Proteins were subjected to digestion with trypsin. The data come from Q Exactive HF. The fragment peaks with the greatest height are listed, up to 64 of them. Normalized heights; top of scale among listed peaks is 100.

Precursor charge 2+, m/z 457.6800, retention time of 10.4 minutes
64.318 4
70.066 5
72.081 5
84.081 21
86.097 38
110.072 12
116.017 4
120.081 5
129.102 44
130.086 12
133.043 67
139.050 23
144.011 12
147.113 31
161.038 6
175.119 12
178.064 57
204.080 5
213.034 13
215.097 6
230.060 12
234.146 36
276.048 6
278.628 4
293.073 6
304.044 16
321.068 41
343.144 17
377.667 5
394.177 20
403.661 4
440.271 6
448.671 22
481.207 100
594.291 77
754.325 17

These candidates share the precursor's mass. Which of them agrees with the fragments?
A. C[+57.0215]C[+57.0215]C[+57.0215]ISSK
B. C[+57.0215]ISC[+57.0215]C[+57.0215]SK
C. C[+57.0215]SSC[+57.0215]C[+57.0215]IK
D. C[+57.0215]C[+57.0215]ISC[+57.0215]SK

(D)

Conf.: very strong
Assignments:
84.08 → K-NH3 immonium
86.10 → L/I immonium
129.10 → y1-H2O
130.09 → y1-NH3
133.04 → a1
147.11 → y1
234.15 → y2
293.07 → a2
321.07 → b2
377.67 → y6 2+
394.18 → y3
448.67 → prec-H2O 2+
481.21 → y4
594.29 → y5
754.33 → y6